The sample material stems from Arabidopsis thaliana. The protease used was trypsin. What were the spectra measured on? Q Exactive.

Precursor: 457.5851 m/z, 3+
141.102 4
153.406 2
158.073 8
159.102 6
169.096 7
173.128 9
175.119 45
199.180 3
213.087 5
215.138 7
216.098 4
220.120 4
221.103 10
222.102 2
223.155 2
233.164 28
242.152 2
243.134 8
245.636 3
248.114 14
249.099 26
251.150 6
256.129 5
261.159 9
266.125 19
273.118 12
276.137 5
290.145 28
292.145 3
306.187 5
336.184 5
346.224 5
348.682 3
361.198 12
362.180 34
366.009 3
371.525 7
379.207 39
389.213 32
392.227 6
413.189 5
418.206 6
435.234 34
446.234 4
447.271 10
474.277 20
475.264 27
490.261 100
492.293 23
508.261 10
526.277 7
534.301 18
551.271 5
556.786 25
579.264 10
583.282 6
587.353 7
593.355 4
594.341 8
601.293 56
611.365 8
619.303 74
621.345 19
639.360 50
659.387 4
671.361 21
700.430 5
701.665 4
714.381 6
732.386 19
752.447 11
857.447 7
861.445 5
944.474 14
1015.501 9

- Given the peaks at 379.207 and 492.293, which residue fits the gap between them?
  The spacing comes out at 113.086. That corresponds to leucine or isoleucine (L/I), residue mass 113.084.

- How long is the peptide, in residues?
  Peptide length = 11 residues.

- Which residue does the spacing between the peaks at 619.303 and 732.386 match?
  Here the gap is 113.083, a match for leucine or isoleucine (L/I) with its residue mass of 113.084.

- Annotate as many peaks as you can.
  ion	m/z
y1 +R	175.119
y2 +D	290.145
y3 +V	389.213
y4 +T	490.261
y4^2	245.636
y5 +E	619.303
y6 +L	732.386
b2 +QH	266.125
b3 +L	379.207
b4 +L	492.293
b5 +F	639.360
b6 +L	752.447
y2-NH3	273.118
y5-H2O	601.293
y6-H2O	714.381
y7-H2O	861.445
b2-H2O	248.114
b2-NH3	249.099
b3-H2O	361.198
b3-NH3	362.180
b4-H2O	474.277
b4-NH3	475.264
b5-H2O	621.345
a5	611.365
internal LE-CO	215.138
internal HL-CO	223.155
internal LF-CO	233.164
internal LE	243.134
internal HL	251.150
internal LF	261.159

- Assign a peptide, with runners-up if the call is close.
  QHLLFLETVDR (99%)